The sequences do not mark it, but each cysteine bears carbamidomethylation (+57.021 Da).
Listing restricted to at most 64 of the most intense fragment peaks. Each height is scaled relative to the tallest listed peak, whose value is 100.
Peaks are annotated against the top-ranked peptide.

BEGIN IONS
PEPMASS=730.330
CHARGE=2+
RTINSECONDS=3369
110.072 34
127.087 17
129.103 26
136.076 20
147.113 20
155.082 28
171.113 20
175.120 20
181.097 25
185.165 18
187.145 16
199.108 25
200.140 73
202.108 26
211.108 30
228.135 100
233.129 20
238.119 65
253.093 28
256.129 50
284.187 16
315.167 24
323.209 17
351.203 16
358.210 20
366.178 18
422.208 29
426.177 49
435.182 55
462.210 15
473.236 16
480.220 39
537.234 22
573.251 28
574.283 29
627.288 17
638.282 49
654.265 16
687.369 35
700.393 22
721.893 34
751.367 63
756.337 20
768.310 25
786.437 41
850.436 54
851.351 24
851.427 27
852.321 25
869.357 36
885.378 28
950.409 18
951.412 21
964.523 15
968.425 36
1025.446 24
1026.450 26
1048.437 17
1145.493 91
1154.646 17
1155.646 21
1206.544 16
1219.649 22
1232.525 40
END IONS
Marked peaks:
- y_1, 175.120
- y_5, 627.288
- y_6, 756.337
- y_7, 885.378
- y_8, 1048.437
- y_9, 1145.493
- y_9++, 573.251
- y_10, 1232.525
- b_2, 228.135
- b_3, 315.167
- b_2-NH3, 211.108
- a_2, 200.140
- imm(Y), 136.076
ID: NLSPYEEYMASR (confidence 99%)
Modifications: none | Elemental formula: C63H94N16O22S | Monoisotopic mass: 1458.6449 Da | Intensity explained: 26% | Peptide ends: one end was not made by the enzyme

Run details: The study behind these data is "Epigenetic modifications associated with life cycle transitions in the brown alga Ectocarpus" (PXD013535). The sample analysed here came from Ectocarpus siliculosus. The sample: strain: Ec32; material: histones from isolated nuclei; extract: acid-extracted histones, SDS-PAGE gel band, protease digest. Enzyme used for proteolysis: trypsin. How were the spectra acquired? On Q Exactive HF-X, using HCD.